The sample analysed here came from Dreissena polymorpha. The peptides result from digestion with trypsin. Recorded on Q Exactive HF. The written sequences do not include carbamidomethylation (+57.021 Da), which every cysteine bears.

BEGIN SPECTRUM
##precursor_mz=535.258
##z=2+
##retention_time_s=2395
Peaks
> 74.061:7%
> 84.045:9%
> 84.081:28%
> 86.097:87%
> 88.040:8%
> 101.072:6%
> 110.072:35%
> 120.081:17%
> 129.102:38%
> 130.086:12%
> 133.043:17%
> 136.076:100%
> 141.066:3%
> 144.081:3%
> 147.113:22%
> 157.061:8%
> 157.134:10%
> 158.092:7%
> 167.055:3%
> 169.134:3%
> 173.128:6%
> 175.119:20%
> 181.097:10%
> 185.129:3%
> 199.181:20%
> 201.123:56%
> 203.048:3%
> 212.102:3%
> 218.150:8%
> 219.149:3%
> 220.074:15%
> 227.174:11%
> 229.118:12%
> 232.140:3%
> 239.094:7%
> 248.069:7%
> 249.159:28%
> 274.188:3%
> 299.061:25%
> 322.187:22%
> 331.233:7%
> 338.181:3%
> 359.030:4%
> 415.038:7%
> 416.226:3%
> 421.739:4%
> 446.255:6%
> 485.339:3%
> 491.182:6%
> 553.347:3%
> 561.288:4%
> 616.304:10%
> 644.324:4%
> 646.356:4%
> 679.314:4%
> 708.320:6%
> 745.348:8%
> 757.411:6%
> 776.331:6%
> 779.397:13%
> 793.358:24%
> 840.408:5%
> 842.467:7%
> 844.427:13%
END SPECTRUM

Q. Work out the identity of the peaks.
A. 136.08 [Imm-Y]; 86.10 [Imm-L/I]; 249.16 [a(2)]; 793.36 [y(6)]; 322.19 [y(2)]; 175.12 [y(1)]; 120.08 [Imm-F]; 84.05 [Imm-Q-NH3]; 88.04 [Imm-D]; 158.09 [y(1)-NH3]; 101.07 [Imm-Q]; 776.33 [y(6)-NH3]; 679.31 [y(5)]

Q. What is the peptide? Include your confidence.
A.
- YLNQNDFR: probable, 95%

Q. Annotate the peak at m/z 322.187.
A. m/z 322.187 is assigned as y(2), that is, the last 2 residues (FR), charge 1+.